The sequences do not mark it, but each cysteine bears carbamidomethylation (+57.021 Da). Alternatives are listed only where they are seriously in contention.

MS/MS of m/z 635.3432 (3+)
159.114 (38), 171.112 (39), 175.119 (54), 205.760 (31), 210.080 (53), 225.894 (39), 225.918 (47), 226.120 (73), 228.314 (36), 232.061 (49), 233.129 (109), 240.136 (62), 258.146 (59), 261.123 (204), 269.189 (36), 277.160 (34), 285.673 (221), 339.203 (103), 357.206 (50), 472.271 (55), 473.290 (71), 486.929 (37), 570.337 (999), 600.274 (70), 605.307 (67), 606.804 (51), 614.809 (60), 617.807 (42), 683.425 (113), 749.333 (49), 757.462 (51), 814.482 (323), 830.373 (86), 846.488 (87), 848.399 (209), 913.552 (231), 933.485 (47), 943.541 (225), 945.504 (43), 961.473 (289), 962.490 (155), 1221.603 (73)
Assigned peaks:
y1+ +R 175.119
y4+ +QIG 473.290
y5+ +P 570.337
y5++ 285.673
y6+ +I 683.425
y7+ +Y 846.488
y8+ +P 943.541
y8++ 472.271
b5+ 600.274
b7+ +TF 848.399
b8+ +L 961.473
b10+ +PY 1221.603
y5-NH3++ 277.160
a8+ 933.485
int IG 171.112
int PQ 226.120
int PY-CO 233.129
int PY 261.123
int IPQ 339.203
Best hit: VYAHETFLPYIPQIGR
ID confidence: near certain, 99%
Molecular formula: C91H134N22O23
Share of listed intensity explained: 64%
Backbone bonds with an ion: 8 of 15
Observed mass: 1903.008 Da
Order not shown by the fragments: V1-E5, T6-F7, Q13-G15

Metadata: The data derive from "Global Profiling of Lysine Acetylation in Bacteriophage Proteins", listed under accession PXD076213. Protein digestion was performed with trypsin. MS2 spectra: HCD, acquired on Q Exactive HF.